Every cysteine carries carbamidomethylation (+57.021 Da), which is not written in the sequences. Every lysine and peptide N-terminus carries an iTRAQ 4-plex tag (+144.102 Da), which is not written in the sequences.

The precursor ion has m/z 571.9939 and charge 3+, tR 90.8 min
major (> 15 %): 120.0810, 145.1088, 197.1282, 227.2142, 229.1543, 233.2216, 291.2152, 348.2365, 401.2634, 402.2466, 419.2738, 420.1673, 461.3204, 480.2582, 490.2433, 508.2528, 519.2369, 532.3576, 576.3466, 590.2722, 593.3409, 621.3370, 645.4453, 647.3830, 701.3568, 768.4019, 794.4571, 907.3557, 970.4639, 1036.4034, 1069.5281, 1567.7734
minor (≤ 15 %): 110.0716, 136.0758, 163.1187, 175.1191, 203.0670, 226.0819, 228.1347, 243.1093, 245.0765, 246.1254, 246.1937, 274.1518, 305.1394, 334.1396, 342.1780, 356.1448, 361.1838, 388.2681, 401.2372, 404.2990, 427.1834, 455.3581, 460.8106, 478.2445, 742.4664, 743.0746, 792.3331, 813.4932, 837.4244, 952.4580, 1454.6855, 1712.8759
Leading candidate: ESFIFSDVLLQK
Estimated confidence: confident
Calculated mass: 1712.9593 Da | Error: +0.4 ppm | Intensity explained: 50% | Cleavages seen: 10 of 11 | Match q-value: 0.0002 | Measured neutral mass: 1712.960 Da | Residues whose order the peaks leave open: S6-D7
Labelled peaks: 291.2152 [y1]; 419.2738 [y2]; 532.3576 [y3]; 645.4453 [y4]; 274.1518 [b1]; 361.1838 [b2]; 508.2528 [b3]; 621.3370 [b4]; 768.4019 [b5]; 970.4639 [b7]; 1069.5281 [b8]; 401.2634 [y2-H2O]; 402.2466 [y2-NH3]; 490.2433 [b3-H2O]; 837.4244 [b6-H2O]; 952.4580 [b7-H2O]; 480.2582 [a3]; 593.3409 [a4]; 203.0670 [internal-SD]; 120.0810 [F immonium]; 145.1088 [whole tag]
Likely also present: CDVASDDEINQVFADLGK, 4+, precursor 571.78. Ions: 348.2365 [y2]; 420.1673 [b2]; 461.3204 [y3]; 519.2369 [b3]; 576.3466 [y4]; 590.2722 [b4]; 647.3830 [y5]; 792.3331 [b6]; 794.4571 [y6]; 907.3557 [b7]; 1036.4034 [b8]

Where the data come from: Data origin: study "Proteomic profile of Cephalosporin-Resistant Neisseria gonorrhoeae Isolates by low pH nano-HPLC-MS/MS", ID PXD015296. Sample: Neisseria gonorrhoeae. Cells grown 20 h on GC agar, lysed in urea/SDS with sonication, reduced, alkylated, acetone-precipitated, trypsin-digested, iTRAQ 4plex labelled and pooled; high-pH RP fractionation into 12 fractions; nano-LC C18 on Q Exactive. Sample details: material: cells; medium: GC agar; time: 20 h growth; extract: whole-cell lysate, tryptic peptides; itraq channels: reference strain ATCC 49226 (114) and three cephalosporin-resistant clinical isolates (115, 116, 117). Proteins were proteolysed with trypsin. Measured on Q Exactive.